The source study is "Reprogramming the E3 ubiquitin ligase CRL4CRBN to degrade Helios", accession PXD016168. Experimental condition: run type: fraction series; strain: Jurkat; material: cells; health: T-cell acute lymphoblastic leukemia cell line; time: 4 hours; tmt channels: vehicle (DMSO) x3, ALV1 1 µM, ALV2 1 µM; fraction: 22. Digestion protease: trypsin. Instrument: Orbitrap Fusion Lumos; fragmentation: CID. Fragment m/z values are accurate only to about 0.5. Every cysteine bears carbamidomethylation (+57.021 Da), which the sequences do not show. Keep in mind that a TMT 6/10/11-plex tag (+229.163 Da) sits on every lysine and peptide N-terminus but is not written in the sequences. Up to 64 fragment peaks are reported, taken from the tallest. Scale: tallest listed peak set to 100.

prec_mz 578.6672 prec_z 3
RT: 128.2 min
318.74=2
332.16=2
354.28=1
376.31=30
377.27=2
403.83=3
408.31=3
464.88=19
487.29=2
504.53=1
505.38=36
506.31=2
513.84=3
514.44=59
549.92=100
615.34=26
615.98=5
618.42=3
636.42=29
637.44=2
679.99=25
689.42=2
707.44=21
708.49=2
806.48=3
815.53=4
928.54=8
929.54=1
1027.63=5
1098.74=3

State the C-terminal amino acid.
Lysine, symbol K.

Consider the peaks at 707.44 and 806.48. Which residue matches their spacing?
It works out to 99.04, which fits valine (V) (residue mass 99.07).

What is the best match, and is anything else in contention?
QVATDALVAMEK
Confidence in the match: confident

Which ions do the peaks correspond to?
376.31 = y1, 505.38 = y2, 636.42 = y3, 707.44 = y4, 806.48 = y5, 403.83 = y5++, 815.53 = b6, 408.31 = b6++, 928.54 = b7, 464.88 = b7++, 1027.63 = b8, 514.44 = b8++, 1098.74 = b9, 549.92 = b9++, 615.34 = b10++, 618.42 = y3-H2O, 679.99 = b11++ or y11-H2O++, 377.27 = y1 13C, 506.31 = y2 13C, 637.44 = y3 13C, 708.49 = y4 13C, 929.54 = b7 13C

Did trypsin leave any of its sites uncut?
Zero.

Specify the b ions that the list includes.
b6, b7, b8, b9 and b10.

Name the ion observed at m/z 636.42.
m/z 636.42 = y3; the last 3 residues (MEK), charge 1+.